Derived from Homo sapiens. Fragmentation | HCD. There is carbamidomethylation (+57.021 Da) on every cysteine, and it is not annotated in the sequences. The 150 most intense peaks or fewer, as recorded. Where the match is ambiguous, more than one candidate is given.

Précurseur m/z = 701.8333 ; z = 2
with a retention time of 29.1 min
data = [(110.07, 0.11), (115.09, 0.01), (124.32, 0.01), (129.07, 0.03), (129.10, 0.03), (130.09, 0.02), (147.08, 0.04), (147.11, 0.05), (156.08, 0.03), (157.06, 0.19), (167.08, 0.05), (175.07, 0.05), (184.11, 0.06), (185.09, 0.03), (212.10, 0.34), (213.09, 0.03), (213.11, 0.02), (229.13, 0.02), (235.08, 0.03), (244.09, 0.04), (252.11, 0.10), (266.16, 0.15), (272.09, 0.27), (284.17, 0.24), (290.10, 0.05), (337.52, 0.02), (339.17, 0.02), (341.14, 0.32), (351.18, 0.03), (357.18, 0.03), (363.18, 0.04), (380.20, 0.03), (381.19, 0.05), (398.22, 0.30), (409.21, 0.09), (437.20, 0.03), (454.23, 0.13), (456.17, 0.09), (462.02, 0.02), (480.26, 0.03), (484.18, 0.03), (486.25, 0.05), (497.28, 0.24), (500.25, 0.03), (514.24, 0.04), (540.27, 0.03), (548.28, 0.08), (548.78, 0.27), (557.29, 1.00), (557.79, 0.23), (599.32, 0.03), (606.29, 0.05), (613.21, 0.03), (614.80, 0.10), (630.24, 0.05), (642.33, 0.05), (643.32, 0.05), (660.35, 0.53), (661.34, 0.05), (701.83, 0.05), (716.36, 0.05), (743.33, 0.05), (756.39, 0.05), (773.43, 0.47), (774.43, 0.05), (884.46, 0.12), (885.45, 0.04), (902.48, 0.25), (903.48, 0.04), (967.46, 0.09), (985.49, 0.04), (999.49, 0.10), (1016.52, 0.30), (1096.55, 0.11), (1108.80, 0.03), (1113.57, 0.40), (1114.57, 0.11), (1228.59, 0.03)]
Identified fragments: 110.07 H immonium, 129.10 y1-H2O, 130.09 y1-NH3, 147.08 a2, 147.11 y1, 157.06 b2-H2O, 175.07 b2, 184.11 int. PN-CO, 185.09 int. DP-CO, 212.10 int. PN, 213.09 int. DP, 213.11 int. PN iso1, 244.09 int. NE, 252.11 int. NH, 266.16 y2-H2O, 272.09 b3-H2O, 284.17 y2, 290.10 b3, 339.17 int. NEL-H2O, 341.14 int. PNE, 351.18 int. VNH, 357.18 int. NEL, 380.20 y3-H2O, 381.19 y3-NH3, 398.22 y3, 454.23 int. PNEL, 456.17 int. DPNE, 480.26 y4-NH3, 497.28 y4, 500.25 y8-NH3^2+, 514.24 int. YVNH, 548.28 y9-H2O^2+, 548.78 y9-NH3^2+, 557.29 y9^2+, 557.79 y9^2+ iso1, 606.29 y10-NH3^2+, 613.21 b6-NH3, 614.80 y10^2+, 630.24 b6, 643.32 y5-NH3, 660.35 y5, 701.83 precursor^2+, 716.36 int. PNELYV, 743.33 b7, 773.43 y6, 774.43 y6 iso1, 884.46 y7-H2O, 885.45 y7-NH3, 902.48 y7, 903.48 y7 iso1, 999.49 y8-NH3, 1016.52 y8, 1096.55 y9-NH3, 1113.57 y9, 1114.57 y9 iso1, 1228.59 y10
Peptide: SSDPNELYVNHK (secure)
Modifications: none
Monoisotopic mass: 1401.6525 Da
Bonds covered: 10 of 11
Species: Homo sapiens